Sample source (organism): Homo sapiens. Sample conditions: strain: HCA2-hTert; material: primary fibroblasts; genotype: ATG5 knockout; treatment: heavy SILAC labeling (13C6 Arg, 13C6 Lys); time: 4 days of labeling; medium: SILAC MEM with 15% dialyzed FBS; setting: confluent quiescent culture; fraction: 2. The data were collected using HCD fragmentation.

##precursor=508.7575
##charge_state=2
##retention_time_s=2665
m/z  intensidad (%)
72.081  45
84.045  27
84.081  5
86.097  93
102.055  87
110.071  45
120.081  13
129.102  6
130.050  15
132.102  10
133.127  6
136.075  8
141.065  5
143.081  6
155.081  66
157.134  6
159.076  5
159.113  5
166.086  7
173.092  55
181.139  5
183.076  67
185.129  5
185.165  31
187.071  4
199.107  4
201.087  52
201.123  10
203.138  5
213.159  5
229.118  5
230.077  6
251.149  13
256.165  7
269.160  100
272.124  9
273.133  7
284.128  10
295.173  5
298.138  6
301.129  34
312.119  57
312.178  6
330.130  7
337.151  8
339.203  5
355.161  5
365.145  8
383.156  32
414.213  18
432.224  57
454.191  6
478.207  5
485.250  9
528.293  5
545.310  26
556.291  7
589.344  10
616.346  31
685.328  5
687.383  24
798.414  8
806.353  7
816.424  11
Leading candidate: EAEAAIYHL (confidence 99%)
Modifications: none | Elemental formula: C46H69N11O15 | Calculated monoisotopic mass: 1015.4975 Da | Precursor mass error: +2.9 ppm | Intensity explained: 73% | Bond coverage: 7 of 8 | Protein: Pyruvate kinase PKM (PKM, P14618) | Residues: 384-392 | Taxon: Homo sapiens | Neutral mass: 1015.500 Da
Ion assignments: 132.102 (y1), 269.160 (y2), 432.224 (y3), 545.310 (y4), 616.346 (y5), 687.383 (y6), 816.424 (y7), 201.087 (b2), 330.130 (b3), 251.149 (y2-H2O), 414.213 (y3-H2O), 798.414 (y7-H2O), 183.076 (b2-H2O), 312.119 (b3-H2O), 383.156 (b4-H2O), 454.191 (b5-H2O), 102.055 (a1), 173.092 (a2), 143.081 (internal AA), 157.134 (internal AI-CO), 185.129 (internal AI), 256.165 (internal AAI), 272.124 (internal AEA), 273.133 (internal YH-CO), 301.129 (internal YH), 485.250 (internal AIYH), 84.045 (immonium E-H2O), 86.097 (immonium L/I), 110.071 (immonium H), 136.075 (immonium Y)